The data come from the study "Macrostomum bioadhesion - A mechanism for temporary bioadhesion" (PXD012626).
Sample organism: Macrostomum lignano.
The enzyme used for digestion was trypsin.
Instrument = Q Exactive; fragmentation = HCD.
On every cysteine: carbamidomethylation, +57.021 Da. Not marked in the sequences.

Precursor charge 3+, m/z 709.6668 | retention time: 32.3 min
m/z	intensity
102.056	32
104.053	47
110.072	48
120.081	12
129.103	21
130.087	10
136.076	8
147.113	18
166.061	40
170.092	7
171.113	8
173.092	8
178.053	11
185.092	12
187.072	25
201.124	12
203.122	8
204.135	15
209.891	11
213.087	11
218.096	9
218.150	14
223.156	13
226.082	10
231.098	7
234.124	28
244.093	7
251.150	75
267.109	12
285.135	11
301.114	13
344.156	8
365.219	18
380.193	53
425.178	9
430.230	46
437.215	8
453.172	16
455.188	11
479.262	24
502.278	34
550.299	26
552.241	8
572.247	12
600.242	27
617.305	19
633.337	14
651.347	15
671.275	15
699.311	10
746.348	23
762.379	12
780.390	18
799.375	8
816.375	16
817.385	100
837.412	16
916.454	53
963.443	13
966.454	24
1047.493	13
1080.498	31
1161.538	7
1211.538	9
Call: IHEVATEGENMVAEDHFAK
Chance of being right: 99%
Lower-ranked matches: none found
Molecular formula: C91H139N25O32S
Theoretical neutral mass: 2125.9739 Da
Share of listed intensity explained: 75%
Backbone bonds with an ion: 17 of 18
Neutral mass: 2125.979 Da
Fragment matches: imm(E) 102.056, imm(M) 104.053, imm(H) 110.072, imm(F) 120.081, y1-H2O 129.103, y1-NH3 130.087, y1 147.113, VA internal 171.113, AT internal 173.092, EG internal 187.072, y2-NH3 201.124, TE-H2O internal 213.087, y2 218.150, a2 223.156, EN-H2O internal 226.082, TE internal 231.098, EN internal 244.093, b2 251.150, HE internal 267.109, HF internal 285.135, GEN internal 301.114, y3 365.219, b3 380.193, HEVA internal 437.215, AEDH internal 453.172, b4 479.262, y4 502.278, b5 550.299, y5 617.305, b6-H2O 633.337, b6 651.347, y6 746.348, b7-H2O 762.379, b7 780.390, y7-H2O 799.375, y7 817.385, b8 837.412, y8 916.454, b9 966.454, y9 1047.493, b10 1080.498, y10 1161.538, b11 1211.538